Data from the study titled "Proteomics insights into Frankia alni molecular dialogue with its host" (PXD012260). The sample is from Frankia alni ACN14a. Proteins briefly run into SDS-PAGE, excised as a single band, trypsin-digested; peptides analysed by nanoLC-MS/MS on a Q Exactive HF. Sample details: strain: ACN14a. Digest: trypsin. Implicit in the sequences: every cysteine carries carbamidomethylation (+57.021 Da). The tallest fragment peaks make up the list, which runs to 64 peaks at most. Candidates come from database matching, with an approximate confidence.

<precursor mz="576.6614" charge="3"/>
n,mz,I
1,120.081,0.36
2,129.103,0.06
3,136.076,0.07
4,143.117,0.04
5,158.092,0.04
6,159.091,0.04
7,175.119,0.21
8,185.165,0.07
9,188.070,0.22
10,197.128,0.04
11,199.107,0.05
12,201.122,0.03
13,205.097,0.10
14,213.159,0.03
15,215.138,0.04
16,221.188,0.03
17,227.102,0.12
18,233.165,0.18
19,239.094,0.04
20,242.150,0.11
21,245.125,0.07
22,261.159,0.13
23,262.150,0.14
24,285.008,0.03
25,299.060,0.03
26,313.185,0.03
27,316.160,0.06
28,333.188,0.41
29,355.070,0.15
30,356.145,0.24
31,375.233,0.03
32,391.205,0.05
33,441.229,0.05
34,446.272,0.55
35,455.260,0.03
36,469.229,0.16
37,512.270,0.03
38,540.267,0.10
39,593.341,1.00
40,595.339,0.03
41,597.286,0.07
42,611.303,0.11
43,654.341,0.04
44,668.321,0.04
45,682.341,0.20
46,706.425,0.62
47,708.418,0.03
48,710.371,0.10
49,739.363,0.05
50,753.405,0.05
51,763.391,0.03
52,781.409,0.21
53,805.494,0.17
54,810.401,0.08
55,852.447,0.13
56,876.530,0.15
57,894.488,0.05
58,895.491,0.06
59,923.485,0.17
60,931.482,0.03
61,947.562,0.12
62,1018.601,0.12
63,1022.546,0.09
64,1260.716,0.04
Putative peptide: AGLPEEIAAAVLFLASR
Confidence in the match: confident
PTMs: none | Theoretical neutral mass: 1726.9618 Da | Matched intensity: 78% | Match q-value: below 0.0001 | From protein: Oxidoreductase short-chain dehydrogenase/reductase (FRAAL5293, Q0RF25) | Protein's organism: Frankia alni | Residues the ladder does not order: A1-L3, P4-E6
Fragment assignments: 120.081 imm F, 158.092 y1-NH3, 175.119 y1, 185.165 VL-CO internal, 199.107 PE-CO internal, 213.159 VL internal, 227.102 PE internal, 233.165 LF-CO internal, 242.150 b3, 245.125 y2-NH3, 261.159 LF internal, 262.150 y2, 313.185 AAAV internal, 316.160 y3-NH3, 333.188 y3, 356.145 PEE internal, 446.272 y4, 469.229 LPEE internal, 540.267 PEEIA internal, 593.341 y5, 597.286 b6, 611.303 PEEIAA internal, 706.425 y6, 710.371 b7, 763.391 b8-H2O, 781.409 b8, 805.494 y7, 852.447 b9, 876.530 y8, 895.491 a10, 923.485 b10, 947.562 y9, 1018.601 y10, 1022.546 b11